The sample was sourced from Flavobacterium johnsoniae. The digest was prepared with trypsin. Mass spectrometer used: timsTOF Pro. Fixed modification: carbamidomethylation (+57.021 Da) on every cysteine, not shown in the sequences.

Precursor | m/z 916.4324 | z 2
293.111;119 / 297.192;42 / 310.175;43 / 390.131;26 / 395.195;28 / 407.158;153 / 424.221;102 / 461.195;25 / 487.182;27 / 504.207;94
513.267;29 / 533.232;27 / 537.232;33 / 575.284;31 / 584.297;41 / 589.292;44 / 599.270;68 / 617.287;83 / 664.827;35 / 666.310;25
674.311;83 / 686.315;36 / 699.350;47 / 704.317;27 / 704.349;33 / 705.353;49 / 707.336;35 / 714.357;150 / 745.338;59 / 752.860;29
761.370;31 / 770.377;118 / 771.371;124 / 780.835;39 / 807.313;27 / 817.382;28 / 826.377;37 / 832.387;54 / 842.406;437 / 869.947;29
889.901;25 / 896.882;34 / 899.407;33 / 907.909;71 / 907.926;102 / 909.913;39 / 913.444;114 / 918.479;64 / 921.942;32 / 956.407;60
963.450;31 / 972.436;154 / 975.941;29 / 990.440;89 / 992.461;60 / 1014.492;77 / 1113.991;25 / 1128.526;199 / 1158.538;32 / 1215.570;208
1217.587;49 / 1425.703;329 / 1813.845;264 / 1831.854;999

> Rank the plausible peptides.
YENPISNTAPASYNYK
Reliability: confident

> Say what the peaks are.
310.18 [y2 +YK] | 424.22 [y3 +N] | 674.31 [y5 +SY] | 745.34 [y6 +A] | 842.41 [y7 +P] | 913.44 [y8 +A] | 1014.49 [y9 +T] | 1128.53 [y10 +N] | 1215.57 [y11 +S] | 664.83 [y12++ +I] | 1425.70 [y13 +P] | 770.38 [y14++ +N] | 293.11 [b2 +YE] | 407.16 [b3 +N] | 504.21 [b4 +P] | 617.29 [b5 +I] | 704.32 [b6 +S] | 990.44 [b9 +NTA] | 1158.54 [b11 +PA] | 599.27 [y11-H2O++] | 704.35 [y13-H2O++] | 761.37 [y14-H2O++] | 826.38 [y15-NH3++] | 390.13 [b3-NH3] | 487.18 [b4-NH3] | 686.32 [b6-H2O] | 972.44 [b9-H2O] | 589.29 [a5] | 907.91 [precursor-NH3++] | 1831.85 [precursor] | 513.27 [PISNT internal] | 533.23 [PASYN internal]

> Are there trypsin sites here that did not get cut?
None were missed.

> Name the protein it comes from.
CarboxypepD_reg-like domain-containing protein (SAMN05444388_11198, A0A1M5TEN5), residues 241 to 256.

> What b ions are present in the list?
b2, b3, b4, b5, b6, b9 and b11.